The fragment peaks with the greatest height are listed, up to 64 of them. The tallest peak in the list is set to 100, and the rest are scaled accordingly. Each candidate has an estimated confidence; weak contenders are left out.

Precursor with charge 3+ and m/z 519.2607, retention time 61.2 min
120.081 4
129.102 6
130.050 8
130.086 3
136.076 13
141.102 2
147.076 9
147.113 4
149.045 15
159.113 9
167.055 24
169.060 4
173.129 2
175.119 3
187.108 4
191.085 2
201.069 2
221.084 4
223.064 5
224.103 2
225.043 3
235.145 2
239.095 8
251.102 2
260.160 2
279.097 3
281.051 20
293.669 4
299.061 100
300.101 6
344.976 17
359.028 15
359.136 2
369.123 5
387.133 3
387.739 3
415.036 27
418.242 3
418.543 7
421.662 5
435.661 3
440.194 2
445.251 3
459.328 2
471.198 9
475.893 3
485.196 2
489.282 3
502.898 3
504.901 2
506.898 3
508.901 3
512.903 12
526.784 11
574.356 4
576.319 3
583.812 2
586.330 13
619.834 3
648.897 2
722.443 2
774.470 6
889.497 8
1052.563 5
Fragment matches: 147.113 y_1+ +K | 459.328 y_4+ +KAL | 574.356 y_5+ +D | 774.470 y_7+ +SL | 387.739 y_7++ | 889.497 y_8+ +D | 445.251 y_8++ | 1052.563 y_9+ +Y | 526.784 y_9++ | 576.319 y_10++ +V | 619.834 y_11++ +S | 129.102 y_1-H2O+ | 130.086 y_1-NH3+ | 169.060 b_2-H2O+ | 300.101 b_3-H2O+ | 387.133 b_4-H2O+ | 136.076 imm. Y
Putative IDs:
1. EGMSVYDSLDKALK, very high, 99%
Elemental formula: C67H110N16O24S
Monoisotopic mass: 1554.7600 Da
Error: +0.2 ppm
Backbone bonds with an ion: 8 of 13
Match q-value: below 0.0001

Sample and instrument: Sample origin: Mus musculus. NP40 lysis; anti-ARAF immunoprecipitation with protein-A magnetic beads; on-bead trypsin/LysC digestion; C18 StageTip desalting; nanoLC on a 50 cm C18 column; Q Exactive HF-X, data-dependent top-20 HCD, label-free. Sample conditions: strain: NRAS-mutated mouse melanoma cells; material: cultured melanoma cells; medium: HAM F-12 with 10% fetal bovine serum; extract: anti-ARAF immunoprecipitation, on-bead tryptic digest. Proteins were proteolysed with trypsin. Instrument = Q Exactive HF-X; fragmentation = HCD.